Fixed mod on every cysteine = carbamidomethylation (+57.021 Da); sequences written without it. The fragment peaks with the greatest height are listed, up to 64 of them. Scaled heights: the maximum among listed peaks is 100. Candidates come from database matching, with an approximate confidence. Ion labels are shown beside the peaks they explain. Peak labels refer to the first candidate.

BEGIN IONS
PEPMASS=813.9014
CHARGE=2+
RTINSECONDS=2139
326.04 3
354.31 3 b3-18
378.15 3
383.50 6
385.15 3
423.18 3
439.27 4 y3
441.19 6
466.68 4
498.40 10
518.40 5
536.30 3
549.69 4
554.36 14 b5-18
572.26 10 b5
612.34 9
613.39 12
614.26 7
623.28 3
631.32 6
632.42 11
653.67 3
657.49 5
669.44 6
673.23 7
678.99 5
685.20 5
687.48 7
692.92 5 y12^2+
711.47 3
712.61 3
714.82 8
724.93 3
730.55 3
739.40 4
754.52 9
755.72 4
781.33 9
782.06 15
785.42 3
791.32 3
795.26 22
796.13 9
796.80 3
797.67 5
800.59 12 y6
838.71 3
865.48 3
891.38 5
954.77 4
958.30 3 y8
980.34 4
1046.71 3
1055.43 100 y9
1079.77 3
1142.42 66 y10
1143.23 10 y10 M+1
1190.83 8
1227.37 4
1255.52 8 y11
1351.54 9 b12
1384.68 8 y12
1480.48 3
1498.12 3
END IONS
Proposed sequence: ELEISPSAITM[Oxidation]YEK
Confidence in the match: 0.99
Formula: C71H115N15O26S
Calculated monoisotopic mass: 1625.7858 Da
Error: +1.5 ppm
Intensity explained: 47%
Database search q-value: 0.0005
Protein: Helix-turn-helix transcriptional regulator (FXB42_07010, A0A5D0WNR8)
Protein positions: 25-38
Protein's organism: Acetobacterium wieringae
Precursor neutral mass: 1625.788 Da

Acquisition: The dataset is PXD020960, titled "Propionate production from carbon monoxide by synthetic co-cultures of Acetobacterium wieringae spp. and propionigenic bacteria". Organisms in this study: Acetobacterium wieringae and Anaerotignum neopropionicum DSM 3847. Cell pellets lysed in SDS buffer with sonication; 60 µg protein run shortly on SDS-PAGE, lane cut into four slices, reduced, alkylated, in-gel trypsin digested, C18 cleanup; nanoLC C18 reversed phase, LTQ-Orbitrap XL positive mode, data-dependent CID MS/MS, label-free quantitation. Recorded for this sample: strain: Acetobacterium wieringae strain JM + Anaerotignum neopropionicum DSM 3847; material: cell pellet; treatment: carbon monoxide with 20 mM acetate; medium: basal medium with 1 mM formate, 0.1 g/L yeast extract, 20 mM acetate, CO/N2/CO2 (50:30:20) headspace; time: day 15; extract: SDS lysate, in-gel trypsin digest; fraction: gel slice 3. Peptides were produced with trypsin as the protease. Fragmentation technique: CID. MS2 resolution: low (0.5 m/z tolerance).